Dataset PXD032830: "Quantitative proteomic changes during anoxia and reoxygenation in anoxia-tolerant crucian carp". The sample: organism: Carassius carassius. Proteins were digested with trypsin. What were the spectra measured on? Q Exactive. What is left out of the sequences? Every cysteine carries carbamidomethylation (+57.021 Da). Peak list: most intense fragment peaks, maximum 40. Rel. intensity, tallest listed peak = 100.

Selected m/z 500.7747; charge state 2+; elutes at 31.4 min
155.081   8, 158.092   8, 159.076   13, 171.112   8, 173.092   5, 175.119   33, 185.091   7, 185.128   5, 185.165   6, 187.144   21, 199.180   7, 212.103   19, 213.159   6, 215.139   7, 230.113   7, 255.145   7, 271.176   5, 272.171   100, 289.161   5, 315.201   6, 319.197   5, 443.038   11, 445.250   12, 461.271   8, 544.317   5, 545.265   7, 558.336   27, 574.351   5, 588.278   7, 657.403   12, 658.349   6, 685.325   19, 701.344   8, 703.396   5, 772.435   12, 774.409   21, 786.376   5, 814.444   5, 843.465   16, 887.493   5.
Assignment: ATGLLTGDPR
Confidence: almost certain
Lower-ranked matches: -
Mods: none; Precursor error: -0.1 ppm; Intensity explained: 51%; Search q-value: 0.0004; Precursor neutral mass: 999.535 Da
Assigned peaks: 175.119: y1; 272.171: y2; 545.265: y5; 658.349: y6; 173.092: b2; 230.113: b3; 158.092: y1-NH3; 255.145: y2-NH3; 155.081: b2-H2O; 212.103: b3-H2O; 159.076: internal TG; 171.112: internal GL; 187.144: internal LT-CO; 215.139: internal LT